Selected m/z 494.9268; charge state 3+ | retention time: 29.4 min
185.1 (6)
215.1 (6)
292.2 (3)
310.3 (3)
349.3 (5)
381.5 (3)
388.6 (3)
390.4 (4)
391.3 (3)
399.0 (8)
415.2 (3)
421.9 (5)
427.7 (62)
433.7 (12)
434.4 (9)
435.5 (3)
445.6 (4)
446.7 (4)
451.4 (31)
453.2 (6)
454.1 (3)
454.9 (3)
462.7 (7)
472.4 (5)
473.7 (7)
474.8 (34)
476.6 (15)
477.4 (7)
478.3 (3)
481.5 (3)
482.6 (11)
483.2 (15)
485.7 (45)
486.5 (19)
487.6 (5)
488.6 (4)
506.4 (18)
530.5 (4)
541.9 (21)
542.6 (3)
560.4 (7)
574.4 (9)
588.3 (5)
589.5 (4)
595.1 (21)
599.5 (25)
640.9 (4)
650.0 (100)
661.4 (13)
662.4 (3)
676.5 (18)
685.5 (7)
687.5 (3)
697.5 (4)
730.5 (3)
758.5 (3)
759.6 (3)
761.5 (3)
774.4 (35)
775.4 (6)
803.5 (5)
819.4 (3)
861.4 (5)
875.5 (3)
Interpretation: LATDASQVHGISGAR [99%]
Formula: C61H103N21O22; Calculated monoisotopic mass: 1481.7587 Da; Explained intensity: 31%; Observed mass: 1481.759 Da; Order not fixed by the main ion series: S6-V8, G10-R15
Peak labels: 185.1 b2 | 349.3 y7++ | 433.7 y13+++ | 506.4 y10++ | 541.9 y11++ | 560.4 y6 | 599.5 y12++ | 650.0 y13++ | 676.5 y14-H2O++ | 685.5 y14++

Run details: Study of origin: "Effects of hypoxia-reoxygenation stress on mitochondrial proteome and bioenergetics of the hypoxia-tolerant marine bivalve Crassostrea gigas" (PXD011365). The origin of the sample is Magallana gigas. Conditions of this sample: material: gill mitochondria. The digesting enzyme was trypsin. Method used for fragmentation: CID. Fragment masses are of low resolution, good to about 0.5 m/z.